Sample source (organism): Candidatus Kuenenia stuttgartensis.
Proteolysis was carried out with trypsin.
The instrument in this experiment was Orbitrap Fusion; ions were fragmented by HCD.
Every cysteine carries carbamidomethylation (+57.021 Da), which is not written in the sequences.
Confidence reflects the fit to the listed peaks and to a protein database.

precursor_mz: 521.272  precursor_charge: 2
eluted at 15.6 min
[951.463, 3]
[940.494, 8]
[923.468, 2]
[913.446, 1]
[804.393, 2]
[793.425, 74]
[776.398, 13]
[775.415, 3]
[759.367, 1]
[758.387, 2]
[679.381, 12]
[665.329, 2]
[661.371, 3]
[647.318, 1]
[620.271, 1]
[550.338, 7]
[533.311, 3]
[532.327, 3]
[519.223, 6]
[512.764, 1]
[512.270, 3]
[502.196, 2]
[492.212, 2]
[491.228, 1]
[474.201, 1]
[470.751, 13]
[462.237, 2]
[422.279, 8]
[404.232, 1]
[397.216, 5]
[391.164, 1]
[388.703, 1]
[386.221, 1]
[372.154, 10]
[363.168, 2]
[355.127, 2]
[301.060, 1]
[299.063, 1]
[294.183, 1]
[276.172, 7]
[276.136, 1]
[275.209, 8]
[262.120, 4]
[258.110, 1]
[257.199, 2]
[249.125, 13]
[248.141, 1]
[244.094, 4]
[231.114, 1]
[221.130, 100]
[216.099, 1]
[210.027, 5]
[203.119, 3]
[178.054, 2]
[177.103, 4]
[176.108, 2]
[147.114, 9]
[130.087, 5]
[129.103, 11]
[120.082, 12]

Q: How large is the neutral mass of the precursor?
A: Neutral mass: 1040.529 Da; formula: (m/z − 1.00728) × 2.

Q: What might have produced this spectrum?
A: TFNEQFKK
Probability correct: 99%

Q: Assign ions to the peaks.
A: 147.114 y1, 275.209 y2, 422.279 y3, 550.338 y4, 679.381 y5, 793.425 y6, 397.216 y6^2, 940.494 y7, 470.751 y7^2, 249.125 b2, 363.168 b3, 492.212 b4, 620.271 b5, 129.103 y1-H2O, 130.087 y1-NH3, 257.199 y2-H2O, 532.327 y4-H2O, 533.311 y4-NH3, 661.371 y5-H2O, 775.415 y6-H2O, 776.398 y6-NH3, 388.703 y6-NH3^2, 923.468 y7-NH3, 462.237 y7-NH3^2, 231.114 b2-H2O, 474.201 b4-H2O, 221.130 a2, 512.270 prec-H2O^2, 512.764 prec-NH3^2, 216.099 int. NE-CO, 244.094 int. NE, 248.141 int. QF-CO, 258.110 int. EQ, 262.120 int. FN, 276.136 int. QF, 276.172 int. FK, 372.154 int. NEQ, 391.164 int. FNE, 404.232 int. QFK, 519.223 int. FNEQ, 120.082 imm. F

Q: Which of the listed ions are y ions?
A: y1, y2, y3, y4, y5, y6 and y7.

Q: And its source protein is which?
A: Hypothetical (Diheme) protein (KsCSTR_07910, Q1PZE8, Kuenenia stuttgartiensis), residues 147 to 154 (shared; other genes: 1).

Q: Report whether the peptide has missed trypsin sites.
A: 1 altogether: after K7.